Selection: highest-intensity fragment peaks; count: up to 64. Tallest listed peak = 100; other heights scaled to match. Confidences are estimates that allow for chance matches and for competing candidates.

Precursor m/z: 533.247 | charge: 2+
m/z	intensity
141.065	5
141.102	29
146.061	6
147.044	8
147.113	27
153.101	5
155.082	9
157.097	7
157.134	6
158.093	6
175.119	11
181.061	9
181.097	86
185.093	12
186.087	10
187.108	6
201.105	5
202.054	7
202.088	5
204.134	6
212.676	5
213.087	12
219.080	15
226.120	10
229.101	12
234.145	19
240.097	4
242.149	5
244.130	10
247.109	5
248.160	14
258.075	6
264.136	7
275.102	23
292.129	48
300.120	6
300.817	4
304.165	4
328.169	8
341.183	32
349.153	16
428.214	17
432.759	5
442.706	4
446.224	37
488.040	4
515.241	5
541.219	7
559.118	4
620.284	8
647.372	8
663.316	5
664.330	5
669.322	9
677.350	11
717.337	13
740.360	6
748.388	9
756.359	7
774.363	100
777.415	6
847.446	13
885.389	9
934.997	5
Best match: YQGPSSPDKS, near certain, 99%
Bonds covered: 5 of 9; Source protein: Catechol O-methyltransferase (Comt, P22734); Precursor neutral mass: 1064.479 Da; Cleavage: one end was not made by the enzyme; Order not fixed by the main ion series: Y1-Q2, P7-D8, K9-S10
Peak identities: [(234.15, "y(2)+"), (446.22, "y(4)+"), (620.28, "y(6)+"), (717.34, "y(7)+"), (774.36, "y(8)+"), (292.13, "b(2)+"), (349.15, "b(3)+"), (428.21, "y(4)-H2O+"), (515.24, "y(5)-H2O+"), (756.36, "y(8)-H2O+"), (885.39, "y(9)-NH3+"), (442.71, "y(9)-H2O++"), (275.10, "b(2)-NH3+"), (264.14, "a(2)+"), (300.12, "int(SPD)"), (341.18, "int(PDK)")]

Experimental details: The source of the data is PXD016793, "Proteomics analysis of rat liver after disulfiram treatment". Species sampled: Rattus norvegicus. Sample conditions: strain: Sprague-Dawley; material: liver; treatment: disulfiram; dose: 100 mg/kg body weight; medium: standard diet; time: 12 weeks. Enzyme used for proteolysis: trypsin. Tandem mass spectra were obtained on Q Exactive by means of HCD fragmentation.